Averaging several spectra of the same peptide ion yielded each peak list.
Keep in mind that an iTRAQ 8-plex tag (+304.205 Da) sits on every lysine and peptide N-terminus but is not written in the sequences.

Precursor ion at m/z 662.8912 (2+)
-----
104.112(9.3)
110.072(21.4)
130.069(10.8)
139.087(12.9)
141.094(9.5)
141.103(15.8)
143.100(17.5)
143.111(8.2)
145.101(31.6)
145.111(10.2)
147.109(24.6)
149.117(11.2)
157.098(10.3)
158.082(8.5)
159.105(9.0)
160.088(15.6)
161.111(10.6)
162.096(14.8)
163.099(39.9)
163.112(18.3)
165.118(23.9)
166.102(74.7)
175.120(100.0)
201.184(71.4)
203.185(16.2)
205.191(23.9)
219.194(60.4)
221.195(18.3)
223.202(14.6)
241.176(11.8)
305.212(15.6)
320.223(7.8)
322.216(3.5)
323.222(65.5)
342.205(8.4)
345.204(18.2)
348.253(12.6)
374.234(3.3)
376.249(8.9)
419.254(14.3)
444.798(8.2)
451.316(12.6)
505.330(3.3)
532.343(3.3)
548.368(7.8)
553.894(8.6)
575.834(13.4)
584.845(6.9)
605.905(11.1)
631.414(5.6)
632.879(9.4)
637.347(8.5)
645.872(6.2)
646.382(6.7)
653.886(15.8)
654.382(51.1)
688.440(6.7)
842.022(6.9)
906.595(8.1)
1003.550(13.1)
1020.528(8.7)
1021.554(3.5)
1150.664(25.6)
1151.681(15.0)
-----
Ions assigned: 175.120 y1, 654.382 precursor-NH3 2+, 1150.664 b7, 110.072 imm(H), 653.886 precursor-H2O 2+, 305.212 tag ion, 1151.681 b7 isotope, 419.254 b1, 575.834 b7 2+, 637.347 y5, 688.440 b3, 532.343 b2
Best candidate: NIRPLHDR - very strong
Modifications: only the fixed ones
Calculated monoisotopic mass: 1323.7678 Da
Intensity explained: 25%
Cleavages seen: 4 of 7
Order not shown by the fragments: P4-D7

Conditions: organism=Escherichia coli. The experiment used HCD for fragmentation.